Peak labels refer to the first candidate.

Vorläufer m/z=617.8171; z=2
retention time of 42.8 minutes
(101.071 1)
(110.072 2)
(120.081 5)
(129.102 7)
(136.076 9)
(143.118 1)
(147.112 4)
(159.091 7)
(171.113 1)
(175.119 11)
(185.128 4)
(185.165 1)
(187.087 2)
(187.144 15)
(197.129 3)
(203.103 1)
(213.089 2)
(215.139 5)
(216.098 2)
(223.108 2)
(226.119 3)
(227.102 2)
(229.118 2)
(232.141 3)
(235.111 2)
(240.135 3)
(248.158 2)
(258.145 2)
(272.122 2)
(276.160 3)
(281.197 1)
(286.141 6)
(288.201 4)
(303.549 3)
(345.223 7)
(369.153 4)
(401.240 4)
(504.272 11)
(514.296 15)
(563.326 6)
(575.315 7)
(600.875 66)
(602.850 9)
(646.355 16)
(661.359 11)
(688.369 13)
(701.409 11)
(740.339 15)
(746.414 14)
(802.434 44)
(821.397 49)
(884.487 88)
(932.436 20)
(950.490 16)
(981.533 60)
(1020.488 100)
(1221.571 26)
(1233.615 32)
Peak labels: 175.12 y1, 288.20 y2, 514.30 y4, 661.36 y5, 821.40 y6, 1020.49 y8, 215.14 b2, 932.44 y7-NH3, 197.13 b2-H2O, 187.14 a2, 101.07 Q immonium, 120.08 F immonium
Peptide candidates: {"TLAQC[Carbamidomethyl]FPELR": "almost certain"}
Molecular formula: C54H87N15O16S; Theoretical neutral mass: 1233.6176 Da; Share of listed intensity explained: 31%; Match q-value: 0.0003; From protein: DNA-directed RNA polymerase I subunit rpa49 (CHLRE_01g070567v5, A0A2K3E8L0); Protein positions: 468-477; Protein's organism: Chlamydomonas reinhardtii; Observed mass: 1233.620 Da; Order not fixed by the main ion series: T1-L2, A3-Q4, P7-E8

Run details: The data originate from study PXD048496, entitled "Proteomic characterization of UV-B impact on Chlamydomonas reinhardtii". Species sampled: Chlamydomonas reinhardtii. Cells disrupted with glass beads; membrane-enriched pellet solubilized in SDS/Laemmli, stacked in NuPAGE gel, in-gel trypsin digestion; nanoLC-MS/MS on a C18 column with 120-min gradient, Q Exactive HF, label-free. Experimental condition: material: cells, membrane-enriched pellet; treatment: control (UV-B blocked); time: 16 h; medium: High Salt Medium. The proteins had been digested by trypsin. What were the spectra measured on? Q Exactive HF.